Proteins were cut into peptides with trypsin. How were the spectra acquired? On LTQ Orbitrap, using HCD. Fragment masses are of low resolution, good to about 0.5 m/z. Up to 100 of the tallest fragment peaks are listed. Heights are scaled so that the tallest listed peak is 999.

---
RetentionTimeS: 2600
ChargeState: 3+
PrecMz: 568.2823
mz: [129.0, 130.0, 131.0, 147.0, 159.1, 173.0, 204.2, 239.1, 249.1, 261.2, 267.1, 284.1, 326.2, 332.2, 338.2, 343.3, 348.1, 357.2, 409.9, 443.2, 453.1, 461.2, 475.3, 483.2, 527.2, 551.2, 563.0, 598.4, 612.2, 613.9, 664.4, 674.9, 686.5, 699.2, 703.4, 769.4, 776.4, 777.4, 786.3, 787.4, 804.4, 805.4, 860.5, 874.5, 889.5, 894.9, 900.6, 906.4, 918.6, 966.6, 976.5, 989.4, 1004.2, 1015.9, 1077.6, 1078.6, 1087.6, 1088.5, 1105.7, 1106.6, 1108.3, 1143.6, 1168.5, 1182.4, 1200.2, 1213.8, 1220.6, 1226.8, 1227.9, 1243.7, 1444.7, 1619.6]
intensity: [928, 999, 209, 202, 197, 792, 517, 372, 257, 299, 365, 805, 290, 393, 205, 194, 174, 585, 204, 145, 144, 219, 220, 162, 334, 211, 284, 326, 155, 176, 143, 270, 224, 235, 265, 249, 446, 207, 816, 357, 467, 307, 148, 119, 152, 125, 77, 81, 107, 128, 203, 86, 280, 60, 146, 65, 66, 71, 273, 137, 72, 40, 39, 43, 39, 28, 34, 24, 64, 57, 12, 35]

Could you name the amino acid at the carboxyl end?
The residue is lysine (K).

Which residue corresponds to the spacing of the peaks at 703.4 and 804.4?
A difference of 101.0 is observed; it matches threonine (T), residue mass 101.0.

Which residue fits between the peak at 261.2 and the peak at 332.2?
Observed difference: 71.0. Matching residue: alanine (A). Residue mass: 71.0.

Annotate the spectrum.
129.0: y_1-H2O, 786.3: y_7, 173.0: a_2, 357.2: b_3, 804.4: b_6, 776.4: a_6, 332.2: y_3, 787.4: y_7 isotope, 598.4: y_5, 805.4: b_6 isotope, 261.2: y_2, 1105.7: b_9, 703.4: b_5, 769.4: y_7-NH3, 699.2: y_6, 686.5: b_11^2, 461.2: y_4, 147.0: y_1, 159.1: immonium W, 443.2: y_4-H2O, 1106.6: b_9 isotope, 900.6: b_7-NH3, 1088.5: b_9-NH3, 1087.6: b_9-H2O, 1143.6: y_10-NH3

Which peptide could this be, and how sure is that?
TVRWC(cam)TISTHEANK - 99%

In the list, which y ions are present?
y1, y2, y3, y4, y5, y6 and y7.

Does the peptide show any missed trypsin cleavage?
Count: 1. Location: after R3.

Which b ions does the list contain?
b3, b5, b6, b9 and b11.